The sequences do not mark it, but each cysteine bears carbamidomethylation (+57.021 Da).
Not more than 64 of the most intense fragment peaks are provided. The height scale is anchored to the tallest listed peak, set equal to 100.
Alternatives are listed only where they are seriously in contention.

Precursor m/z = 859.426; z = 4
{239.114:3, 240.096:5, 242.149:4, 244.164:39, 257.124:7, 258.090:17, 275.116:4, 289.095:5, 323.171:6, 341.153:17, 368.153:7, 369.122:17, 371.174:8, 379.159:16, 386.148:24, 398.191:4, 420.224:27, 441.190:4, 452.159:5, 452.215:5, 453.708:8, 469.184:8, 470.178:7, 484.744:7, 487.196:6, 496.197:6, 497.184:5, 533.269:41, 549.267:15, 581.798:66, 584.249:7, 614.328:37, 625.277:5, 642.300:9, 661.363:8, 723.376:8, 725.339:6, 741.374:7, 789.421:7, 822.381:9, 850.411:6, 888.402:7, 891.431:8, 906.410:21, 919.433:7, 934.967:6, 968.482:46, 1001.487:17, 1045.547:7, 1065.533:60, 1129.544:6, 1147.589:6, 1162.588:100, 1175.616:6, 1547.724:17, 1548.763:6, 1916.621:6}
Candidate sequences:
- QPCTPPPQLQQQQVKQPCQPPPQEPCIPK as its M+1 isotope (confidence 90%)
Calculated mass: 3432.6741 Da
Intensity explained: 77%
Bond coverage: 10 of 28
Species: Homo sapiens
Measured neutral mass: 3433.675 Da (M+1 peak)
Ion assignments: 244.164 [y2], 614.328 [y5], 968.482 [y8], 484.744 [y8^2], 1065.533 [y9], 533.269 [y9^2], 1162.588 [y10], 581.798 [y10^2], 1547.724 [y13], 386.148 [b3], 487.196 [b4], 584.249 [b5], 906.410 [b8], 369.122 [b3-17], 469.184 [b4-18], 888.402 [b8-18], 1001.487 [b9-18], 1129.544 [b10-18], 934.967 [b16-18^2], 242.149 [int(QL)], 257.124 [int(QQ)], 258.090 [int(PC)], 289.095 [int(CQ)], 323.171 [int(PPQ)], 371.174 [int(PCI)], 420.224 [int(PPPQ)], 549.267 [int(PPPQE)], 661.363 [int(PPPQLQ)], 723.376 [int(PQLQQQ)]

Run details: Source species: Homo sapiens. Sample conditions: material: urine; method: MStern blot, Q Exactive, 75 min gradient, DDA. The peptides result from digestion with trypsin. Tandem mass spectra were obtained by HCD.